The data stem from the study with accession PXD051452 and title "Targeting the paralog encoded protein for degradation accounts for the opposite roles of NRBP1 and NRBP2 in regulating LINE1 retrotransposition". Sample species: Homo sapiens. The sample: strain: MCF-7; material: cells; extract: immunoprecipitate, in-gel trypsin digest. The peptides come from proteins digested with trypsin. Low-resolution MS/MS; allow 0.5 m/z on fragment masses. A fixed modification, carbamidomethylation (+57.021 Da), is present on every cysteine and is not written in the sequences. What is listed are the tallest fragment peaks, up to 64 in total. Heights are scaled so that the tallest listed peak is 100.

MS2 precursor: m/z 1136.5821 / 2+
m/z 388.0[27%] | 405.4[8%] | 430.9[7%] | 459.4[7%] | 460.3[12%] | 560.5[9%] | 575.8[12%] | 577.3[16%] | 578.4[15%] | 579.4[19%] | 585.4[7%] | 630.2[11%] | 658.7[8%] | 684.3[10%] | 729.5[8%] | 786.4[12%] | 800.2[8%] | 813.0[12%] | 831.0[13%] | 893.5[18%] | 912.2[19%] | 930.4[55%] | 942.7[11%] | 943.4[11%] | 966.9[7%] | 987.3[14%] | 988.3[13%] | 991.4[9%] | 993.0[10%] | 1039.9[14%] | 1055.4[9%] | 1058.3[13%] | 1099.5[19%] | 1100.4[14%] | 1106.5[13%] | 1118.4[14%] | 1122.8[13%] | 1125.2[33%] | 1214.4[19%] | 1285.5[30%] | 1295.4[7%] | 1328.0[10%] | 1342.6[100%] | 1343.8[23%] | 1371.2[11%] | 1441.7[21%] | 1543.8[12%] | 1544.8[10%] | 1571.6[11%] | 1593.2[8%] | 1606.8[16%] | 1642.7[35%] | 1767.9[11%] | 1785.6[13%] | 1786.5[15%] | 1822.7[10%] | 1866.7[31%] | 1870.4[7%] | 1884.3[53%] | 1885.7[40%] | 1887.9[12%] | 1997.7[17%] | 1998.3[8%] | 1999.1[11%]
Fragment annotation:
388.0 y3 +LQK
630.2 y5 +E(me)V
729.5 y6 +V
1099.5 y9 +LEQ
1214.4 y10 +D
1285.5 y11 +A
1342.6 y12 +G
1441.7 y13 +V
1887.9 y17
831.0 b8
930.4 b9 +V
987.3 b10 +G
1058.3 b11 +A
1543.8 b15
1642.7 b16 +V
1785.6 b17 +E(me)
1997.7 b19 +VL
684.3 b7-18
912.2 b9-18
1866.7 b18-18
1100.4 y9+i
1343.8 y12+i
1544.8 b15+i
1786.5 b17+i
Top candidate: EAALTSEEVGADLEQVE(me)VLQK, probability 0.90
Monoisotopic mass: 2271.1482 Da | Intensity explained: 50% | Bonds covered: 11 of 20 | From protein: Spectrin alpha chain, non-erythrocytic 1 (SPTAN1, Q13813) | Taxon: Homo sapiens